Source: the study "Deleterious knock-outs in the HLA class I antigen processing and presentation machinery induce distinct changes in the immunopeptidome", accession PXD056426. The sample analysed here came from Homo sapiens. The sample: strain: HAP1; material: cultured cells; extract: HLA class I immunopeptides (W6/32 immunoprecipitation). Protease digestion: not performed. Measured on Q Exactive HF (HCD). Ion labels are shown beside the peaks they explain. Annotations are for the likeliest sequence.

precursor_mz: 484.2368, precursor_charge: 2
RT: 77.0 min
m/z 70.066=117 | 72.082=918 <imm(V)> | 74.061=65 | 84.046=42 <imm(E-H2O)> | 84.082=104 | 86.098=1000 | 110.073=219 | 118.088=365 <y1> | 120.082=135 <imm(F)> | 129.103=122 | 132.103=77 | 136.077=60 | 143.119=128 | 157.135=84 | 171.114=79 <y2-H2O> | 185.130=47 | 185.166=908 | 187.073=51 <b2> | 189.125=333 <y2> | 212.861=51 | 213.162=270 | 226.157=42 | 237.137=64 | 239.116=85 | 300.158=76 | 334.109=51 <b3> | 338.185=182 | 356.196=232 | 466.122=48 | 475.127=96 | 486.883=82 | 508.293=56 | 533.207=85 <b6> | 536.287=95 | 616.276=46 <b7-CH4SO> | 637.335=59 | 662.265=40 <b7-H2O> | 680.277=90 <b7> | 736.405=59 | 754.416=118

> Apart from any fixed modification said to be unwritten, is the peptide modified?
Yes. Reportable: oxidation on M3.

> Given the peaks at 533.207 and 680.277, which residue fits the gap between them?
Between the peaks lies a gap of 147.070, matching phenylalanine (F), for which the residue mass is 147.068.

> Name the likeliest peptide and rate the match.
GEM[Oxidation]AGAFVAV
Certainty: firm

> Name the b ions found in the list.
b2, b3, b6 and b7.

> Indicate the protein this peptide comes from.
High affinity copper uptake protein 1 (SLC31A1, O15431), residues 67 to 76.

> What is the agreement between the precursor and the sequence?
Theoretical m/z 484.2313; mass error +11.3 ppm.